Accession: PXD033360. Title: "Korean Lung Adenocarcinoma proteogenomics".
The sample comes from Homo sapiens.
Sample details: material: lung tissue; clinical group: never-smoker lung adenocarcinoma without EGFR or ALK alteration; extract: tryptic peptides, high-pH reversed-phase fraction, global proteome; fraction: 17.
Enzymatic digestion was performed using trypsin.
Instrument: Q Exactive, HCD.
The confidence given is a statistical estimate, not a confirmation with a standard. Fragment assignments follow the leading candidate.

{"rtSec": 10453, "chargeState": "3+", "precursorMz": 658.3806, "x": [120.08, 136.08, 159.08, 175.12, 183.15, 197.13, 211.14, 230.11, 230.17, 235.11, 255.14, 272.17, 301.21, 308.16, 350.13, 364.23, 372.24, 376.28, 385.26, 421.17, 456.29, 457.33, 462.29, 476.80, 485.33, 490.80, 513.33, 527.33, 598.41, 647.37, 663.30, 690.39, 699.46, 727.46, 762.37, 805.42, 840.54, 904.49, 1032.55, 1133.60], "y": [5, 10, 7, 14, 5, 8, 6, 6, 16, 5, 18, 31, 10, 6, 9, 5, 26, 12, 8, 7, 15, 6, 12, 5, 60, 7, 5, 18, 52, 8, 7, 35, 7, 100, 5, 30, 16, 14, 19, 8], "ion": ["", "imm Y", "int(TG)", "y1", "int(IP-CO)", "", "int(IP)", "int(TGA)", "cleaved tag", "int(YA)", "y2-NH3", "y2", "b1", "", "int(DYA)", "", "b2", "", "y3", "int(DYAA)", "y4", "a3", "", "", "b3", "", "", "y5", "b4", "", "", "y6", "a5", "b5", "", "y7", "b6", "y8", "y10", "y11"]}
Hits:
1. [TMT6plex]-AALLELTGAVDYAAIPR	firm, 99%
Mods: a TMT 6/10/11-plex tag on the N-terminus
Formula: C87[13C]4H150N21[15N]O26
Monoisotopic mass: 1972.1196 Da
Mass error: +0.2 ppm
Share of listed intensity explained: 87%
Bond coverage: 15 of 16
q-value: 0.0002
Measured neutral mass: 1972.120 Da
Residues the ladder does not order: G8-A9